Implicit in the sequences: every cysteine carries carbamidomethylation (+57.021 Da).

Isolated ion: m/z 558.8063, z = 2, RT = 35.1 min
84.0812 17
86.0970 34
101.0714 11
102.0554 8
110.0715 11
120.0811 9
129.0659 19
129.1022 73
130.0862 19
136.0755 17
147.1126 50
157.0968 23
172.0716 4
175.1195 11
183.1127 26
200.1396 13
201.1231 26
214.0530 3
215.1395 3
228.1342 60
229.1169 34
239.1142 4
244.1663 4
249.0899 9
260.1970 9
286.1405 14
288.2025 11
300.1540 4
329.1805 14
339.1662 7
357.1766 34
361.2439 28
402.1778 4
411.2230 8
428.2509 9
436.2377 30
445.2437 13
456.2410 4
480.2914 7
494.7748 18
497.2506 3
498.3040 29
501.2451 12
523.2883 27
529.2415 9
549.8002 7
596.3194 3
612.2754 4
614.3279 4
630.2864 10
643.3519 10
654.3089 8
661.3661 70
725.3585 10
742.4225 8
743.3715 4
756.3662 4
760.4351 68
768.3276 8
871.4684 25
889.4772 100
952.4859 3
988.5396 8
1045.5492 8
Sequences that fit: {"AGVEVYHTLK": "99%"}
Modifications: none; Monoisotopic mass: 1115.5975 Da; Precursor error: +0.5 ppm; Explained intensity: 87%; Cleavages seen: 9 of 9; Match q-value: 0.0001; Observed mass: 1115.598 Da; Order taken from the database: none
Fragment ions:
y7+: 889.4772
y1-H2O+: 129.1022
y5+: 661.3661
y6+: 760.4351
b3+: 228.1342
y1+: 147.1126
imm. L/I: 86.0970
int. VE: 229.1169
b4+: 357.1766
y7-H2O++: 436.2377
y4+: 498.3040
y3+: 361.2439
y9++: 523.2883
int. VE-CO: 201.1231
y7-H2O+: 871.4684
int. GV: 157.0968
b2+: 129.0659
y1-NH3+: 130.0862
y8++: 494.7748
imm. K-NH3: 84.0812
imm. Y: 136.0755
int. GVE: 286.1405
a4+: 329.1805
a3+: 200.1396
y7++: 445.2437
int. VYHT: 501.2451
imm. H: 110.0715
a2+: 101.0714
y5-H2O+: 643.3519
a5+: 428.2509
y2+: 260.1970
int. EVYH: 529.2415
y8+: 988.5396
imm. E: 102.0554
y6-H2O+: 742.4225
y4-H2O+: 480.2914
parent-H2O++: 549.8002
b4-H2O+: 339.1662
int. YHT: 402.1778
int. HT: 239.1142
b5+: 456.2410
b7+: 756.3662
b9-H2O+: 952.4859
int. TL: 215.1395

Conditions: The proteins had been digested by trypsin.